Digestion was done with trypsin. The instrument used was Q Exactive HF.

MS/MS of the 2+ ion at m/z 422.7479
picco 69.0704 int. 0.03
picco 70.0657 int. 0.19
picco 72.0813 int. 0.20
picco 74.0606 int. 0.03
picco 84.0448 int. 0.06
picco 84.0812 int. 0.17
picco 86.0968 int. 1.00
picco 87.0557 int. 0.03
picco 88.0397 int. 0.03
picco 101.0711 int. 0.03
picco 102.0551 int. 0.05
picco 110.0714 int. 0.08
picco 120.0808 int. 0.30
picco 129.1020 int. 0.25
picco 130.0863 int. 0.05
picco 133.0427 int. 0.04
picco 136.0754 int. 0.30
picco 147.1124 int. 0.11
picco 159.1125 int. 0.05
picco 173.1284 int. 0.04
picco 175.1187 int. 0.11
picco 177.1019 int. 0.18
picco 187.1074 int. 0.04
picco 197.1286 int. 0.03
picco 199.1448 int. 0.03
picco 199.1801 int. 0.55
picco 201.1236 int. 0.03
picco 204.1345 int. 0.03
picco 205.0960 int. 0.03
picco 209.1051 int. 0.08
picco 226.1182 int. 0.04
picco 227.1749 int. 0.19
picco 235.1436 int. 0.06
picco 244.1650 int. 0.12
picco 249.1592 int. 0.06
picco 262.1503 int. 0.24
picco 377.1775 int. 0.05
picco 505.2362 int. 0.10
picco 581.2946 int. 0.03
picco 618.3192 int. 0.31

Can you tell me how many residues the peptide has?
It contains 7 residues.

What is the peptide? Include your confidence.
IILQDSR, almost certain, 99%

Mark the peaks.
- imm Q-NH3, 84.0448
- imm L/I, 86.0968
- imm D, 88.0397
- imm Q, 101.0711
- y1, 175.1187
- a2, 199.1801
- b2, 227.1749
- y2, 262.1503
- y3, 377.1775
- y4, 505.2362
- y5, 618.3192

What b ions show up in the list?
b2.